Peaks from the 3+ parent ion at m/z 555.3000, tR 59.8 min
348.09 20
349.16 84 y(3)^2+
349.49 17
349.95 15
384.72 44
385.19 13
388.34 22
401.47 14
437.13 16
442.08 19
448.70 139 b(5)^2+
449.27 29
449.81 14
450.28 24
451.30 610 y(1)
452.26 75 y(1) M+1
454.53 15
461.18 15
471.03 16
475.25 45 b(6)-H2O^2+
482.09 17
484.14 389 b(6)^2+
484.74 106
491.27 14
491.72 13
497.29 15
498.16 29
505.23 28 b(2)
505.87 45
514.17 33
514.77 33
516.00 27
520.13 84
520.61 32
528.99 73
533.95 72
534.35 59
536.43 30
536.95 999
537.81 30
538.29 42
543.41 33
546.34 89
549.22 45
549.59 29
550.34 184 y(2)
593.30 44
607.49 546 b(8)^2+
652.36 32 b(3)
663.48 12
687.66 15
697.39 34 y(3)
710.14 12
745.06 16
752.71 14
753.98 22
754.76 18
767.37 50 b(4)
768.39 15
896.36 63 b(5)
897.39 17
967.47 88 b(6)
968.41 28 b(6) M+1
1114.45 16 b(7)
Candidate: [+304.2071]-AEFDEAM[+15.9949]VK[+304.2071], 0.99
PTMs: a TMTpro tag on the N-terminus, oxidation on M7 and a TMTpro tag on K9 | Theoretical neutral mass: 1662.8784 Da | Precursor mass error: -0.1 ppm | Explained intensity: 50% | Bond coverage: 7 of 8 | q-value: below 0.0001 | Protein's organism: Streptomyces formicae | Measured neutral mass: 1662.878 Da

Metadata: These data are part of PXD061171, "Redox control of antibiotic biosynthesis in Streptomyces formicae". The sample originates from Streptomyces formicae. The sample: material: whole-cell biomass; medium: SFM agar; time: 5 days growth. Protein digestion was performed with trypsin. Mass spectrometer: Orbitrap Eclipse. Fragmentation method: CID. MS2 resolution: low (0.5 m/z tolerance).